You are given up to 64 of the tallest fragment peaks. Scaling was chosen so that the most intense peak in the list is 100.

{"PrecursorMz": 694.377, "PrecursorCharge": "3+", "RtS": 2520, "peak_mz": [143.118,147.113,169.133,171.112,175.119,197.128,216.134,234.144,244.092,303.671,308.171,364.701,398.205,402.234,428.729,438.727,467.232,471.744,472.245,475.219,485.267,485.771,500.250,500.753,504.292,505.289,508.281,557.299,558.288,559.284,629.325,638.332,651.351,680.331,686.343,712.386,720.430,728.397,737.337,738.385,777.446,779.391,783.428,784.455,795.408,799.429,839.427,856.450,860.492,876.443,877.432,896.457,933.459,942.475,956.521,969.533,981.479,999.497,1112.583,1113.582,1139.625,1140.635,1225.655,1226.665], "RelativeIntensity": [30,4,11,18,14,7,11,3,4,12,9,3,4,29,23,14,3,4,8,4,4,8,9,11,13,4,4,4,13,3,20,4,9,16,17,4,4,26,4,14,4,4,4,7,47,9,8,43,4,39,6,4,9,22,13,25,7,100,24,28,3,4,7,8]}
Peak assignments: 999.497 = y10, 795.408 = y8, 856.450 = b9, 143.118 = a2, 1113.582 = y11 13C, 728.397 = b8, 969.533 = b10, 1112.583 = y11, 428.729 = b9²⁺, 942.475 = y9, 629.325 = b7, 171.112 = b2, 738.385 = y7, 175.119 = y1, 504.292 = y5, 558.288 = b6, 500.753 = y10²⁺ 13C, 216.134 = internal SK, 651.351 = y6, 500.250 = y10²⁺, 1226.665 = y12 13C, 839.427 = b9-NH3, 981.479 = y10-H2O, 1225.655 = y12, 485.267 = b10²⁺, 244.092 = internal GDA, 1140.635 = b12 13C, 398.205 = y8²⁺, 471.744 = y9²⁺, 364.701 = b8²⁺, 1139.625 = b12
Peptide: AVSKGDAVQLIGFGSFGSGKR (very high)
Mods: none
Chemical formula: C92H149N27O28
Theoretical neutral mass: 2080.1065 Da
Explained intensity: 67%
Bonds covered: 13 of 20
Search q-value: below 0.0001
Protein match: Bacterial DNA-binding family protein (hupB, A0A081V8L5)
Measured neutral mass: 2080.109 Da

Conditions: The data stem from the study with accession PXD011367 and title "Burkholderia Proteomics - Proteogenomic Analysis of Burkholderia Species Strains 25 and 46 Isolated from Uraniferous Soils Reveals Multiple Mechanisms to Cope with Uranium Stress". Organism of origin: Burkholderia sp. H5.7(2011). Conditions of this sample: strain: SRS-46; genome: SAMN08567954; material: cells; treatment: untreated (no uranium); dose: 0 µM uranium; time: 1 day; medium: 4 M medium with 0.04% yeast extract. Digest: trypsin. Spectrometer: Q Exactive.